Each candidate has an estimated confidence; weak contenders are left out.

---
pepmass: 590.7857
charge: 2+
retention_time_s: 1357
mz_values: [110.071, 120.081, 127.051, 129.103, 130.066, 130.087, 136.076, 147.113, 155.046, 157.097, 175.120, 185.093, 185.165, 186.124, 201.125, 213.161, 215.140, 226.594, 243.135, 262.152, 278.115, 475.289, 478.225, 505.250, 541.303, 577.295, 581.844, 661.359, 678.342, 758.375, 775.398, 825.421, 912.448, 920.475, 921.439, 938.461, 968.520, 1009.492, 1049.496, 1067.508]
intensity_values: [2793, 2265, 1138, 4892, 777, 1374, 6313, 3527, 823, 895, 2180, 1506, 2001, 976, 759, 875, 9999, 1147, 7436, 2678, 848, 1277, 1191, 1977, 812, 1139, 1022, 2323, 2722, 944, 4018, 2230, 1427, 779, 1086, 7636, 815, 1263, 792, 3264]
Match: GNPSFTVSESR (0.99)
Monoisotopic mass: 1179.5520 Da | Intensity explained: 22% | Measured neutral mass: 1179.557 Da | Residues the ladder does not order: G1-N2, S8-E9
Matched peaks: 120.081 immonium F | 155.046 b2-NH3 | 175.120 y1 | 262.152 y2 | 478.225 y4 | 505.250 y9++ | 577.295 y5 | 678.342 y6 | 825.421 y7 | 912.448 y8 | 1009.492 y9
Likely also present: IEYNADNTIK (2+), giving 147.113 y1 | 243.135 b2 | 475.289 y4 | 775.398 y7 | 938.461 y8 | 1067.508 y9

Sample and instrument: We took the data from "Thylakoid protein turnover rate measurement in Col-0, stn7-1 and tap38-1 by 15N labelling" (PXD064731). Sample from Arabidopsis thaliana. Thylakoid proteins reduced (TCEP), alkylated (iodoacetamide), trypsin in-solution digest, C18 desalting; nano-LC (Ultimate 3000, PepMap C18) on Orbitrap Exploris 240 with a long acetonitrile gradient; 15N metabolic labelling for turnover. Sample details: strain: Col-0; genotype: wild type; treatment: 15N metabolic labelling. Proteolysis: trypsin. These are HCD spectra acquired on Orbitrap Exploris 240.